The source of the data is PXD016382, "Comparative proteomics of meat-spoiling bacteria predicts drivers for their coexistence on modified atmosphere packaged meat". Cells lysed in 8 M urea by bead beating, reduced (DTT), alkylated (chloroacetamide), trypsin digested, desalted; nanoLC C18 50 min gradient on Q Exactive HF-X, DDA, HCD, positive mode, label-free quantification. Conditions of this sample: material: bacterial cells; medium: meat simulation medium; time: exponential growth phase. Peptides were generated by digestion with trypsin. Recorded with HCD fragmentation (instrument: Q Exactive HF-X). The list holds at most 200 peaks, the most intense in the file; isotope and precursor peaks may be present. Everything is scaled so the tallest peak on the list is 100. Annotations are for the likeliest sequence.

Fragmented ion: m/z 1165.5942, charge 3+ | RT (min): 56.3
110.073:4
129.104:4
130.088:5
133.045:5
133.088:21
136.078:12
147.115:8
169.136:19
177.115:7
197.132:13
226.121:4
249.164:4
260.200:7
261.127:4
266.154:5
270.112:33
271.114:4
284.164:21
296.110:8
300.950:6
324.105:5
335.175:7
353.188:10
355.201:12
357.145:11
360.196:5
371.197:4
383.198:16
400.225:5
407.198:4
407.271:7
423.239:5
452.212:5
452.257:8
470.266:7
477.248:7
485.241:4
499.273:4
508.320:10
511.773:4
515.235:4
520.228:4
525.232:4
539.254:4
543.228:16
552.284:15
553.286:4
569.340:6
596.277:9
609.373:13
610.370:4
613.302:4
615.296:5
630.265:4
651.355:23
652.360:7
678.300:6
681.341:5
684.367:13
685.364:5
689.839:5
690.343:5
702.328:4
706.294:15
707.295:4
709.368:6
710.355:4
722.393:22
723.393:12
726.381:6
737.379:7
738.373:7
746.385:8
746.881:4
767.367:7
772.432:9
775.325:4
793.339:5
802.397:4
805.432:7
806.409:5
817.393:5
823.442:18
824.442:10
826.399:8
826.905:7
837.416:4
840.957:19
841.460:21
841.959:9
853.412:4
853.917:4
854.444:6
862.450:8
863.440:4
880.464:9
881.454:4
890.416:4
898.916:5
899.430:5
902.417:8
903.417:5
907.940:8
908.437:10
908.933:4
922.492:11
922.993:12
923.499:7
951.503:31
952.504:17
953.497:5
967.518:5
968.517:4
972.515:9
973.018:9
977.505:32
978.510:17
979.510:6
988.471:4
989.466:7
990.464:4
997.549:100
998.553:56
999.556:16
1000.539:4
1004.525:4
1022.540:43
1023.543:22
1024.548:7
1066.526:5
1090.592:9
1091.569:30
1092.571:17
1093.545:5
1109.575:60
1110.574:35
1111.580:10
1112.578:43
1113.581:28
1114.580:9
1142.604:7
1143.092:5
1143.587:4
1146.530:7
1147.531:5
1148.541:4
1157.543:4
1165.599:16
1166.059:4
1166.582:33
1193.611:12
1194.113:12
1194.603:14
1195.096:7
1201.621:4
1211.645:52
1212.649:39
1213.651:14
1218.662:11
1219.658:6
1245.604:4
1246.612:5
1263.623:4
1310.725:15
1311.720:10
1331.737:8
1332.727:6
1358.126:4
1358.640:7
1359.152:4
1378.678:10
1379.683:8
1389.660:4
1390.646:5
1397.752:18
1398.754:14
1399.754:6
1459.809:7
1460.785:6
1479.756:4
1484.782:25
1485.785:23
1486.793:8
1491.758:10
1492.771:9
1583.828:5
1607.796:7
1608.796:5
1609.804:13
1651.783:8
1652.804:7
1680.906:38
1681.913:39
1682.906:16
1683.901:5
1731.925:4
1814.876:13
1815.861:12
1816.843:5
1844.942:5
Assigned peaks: y1 at 147.115, y2 at 260.200, y3 at 407.271, y4 at 508.320, y5 at 609.373, y6 at 772.432, y8 at 997.549, y8^2 at 499.273, y9 at 1112.578, y10 at 1211.645, y11 at 1310.725, y12 at 1397.752, y13 at 1484.782, y15 at 1680.906, y15^2 at 840.957, y16^2 at 922.492, y21^2 at 1193.611, b4 at 423.239, b5 at 552.284, b6 at 651.355, b7 at 722.393, b8 at 823.442, b9 at 880.464, b10 at 951.503, b11 at 1022.540, b11^2 at 511.773, b12 at 1109.575, b15 at 1378.678, b15^2 at 689.839, b16 at 1491.758, b16^2 at 746.385, b17 at 1651.783, b17^2 at 826.399, b18 at 1814.876, b18^2 at 907.940, y1-H2O at 129.104, y1-NH3 at 130.088, y23-H2O^2 at 1263.623, b8-H2O at 805.432, b9-H2O at 862.450, b11-H2O at 1004.525, b12-H2O at 1091.569, b16-H2O^2 at 737.379, b17-H2O^2 at 817.393, prec^3 at 1165.599, internal PV-CO at 169.136, internal PV at 197.132, internal PQ at 226.121, internal YP at 261.127, internal PVS-H2O at 266.154, internal PGD at 270.112, internal PVS at 284.164, internal C[Carbamidomethyl]Y-CO at 296.110, internal C[Carbamidomethyl]Y at 324.105, internal SPGD at 357.145, internal YPV at 360.196, internal PVSS at 371.197, internal PGDI at 383.198, internal PVSSV at 470.266, internal C[Carbamidomethyl]YPV at 520.228, internal PGDIC[Carbamidomethyl] at 543.228, internal PVSSVV at 569.340, internal PGDIC[Carbamidomethyl]Y at 706.294, immonium H at 110.073, immonium C(cam) at 133.045, immonium Y at 136.078, internal PGD isotope at 271.114, b5 isotope at 553.286, y5 isotope at 610.370, b6 isotope at 652.360, b15^2 isotope at 690.343, internal PGDIC[Carbamidomethyl]Y isotope at 707.295, b7 isotope at 723.393, b16^2 isotope at 746.881, b8 isotope at 824.442, b17^2 isotope at 826.905, y15^2 isotope at 841.460, y15^2 2nd isotope at 841.959, b18^2 isotope at 908.437, b18^2 2nd isotope at 908.933, y16^2 isotope at 922.993, y16^2 2nd isotope at 923.499, b10 isotope at 952.504, y8 isotope at 998.553, y8 2nd isotope at 999.556, b11 isotope at 1023.543, b11 2nd isotope at 1024.548, b12-H2O isotope at 1092.571, b12 isotope at 1110.574, b12 2nd isotope at 1111.580, y9 isotope at 1113.581, y9 2nd isotope at 1114.580, y21^2 isotope at 1194.113, y10 isotope at 1212.649, y10 2nd isotope at 1213.651, y11 isotope at 1311.720, b15 isotope at 1379.683, y12 isotope at 1398.754, y12 2nd isotope at 1399.754, y13 isotope at 1485.785, y13 2nd isotope at 1486.793, b16 isotope at 1492.771, y15 isotope at 1681.913, y15 2nd isotope at 1682.906, y15 3rd isotope at 1683.901
Likeliest peptide: TALHEVATGAASPGDIC[Carbamidomethyl]YPVSSVVDPQYTTFIK
Conf.: 0.99
Modified residues: carbamidomethylation on C17; Theoretical neutral mass: 3493.7075 Da; Matched intensity: 71%; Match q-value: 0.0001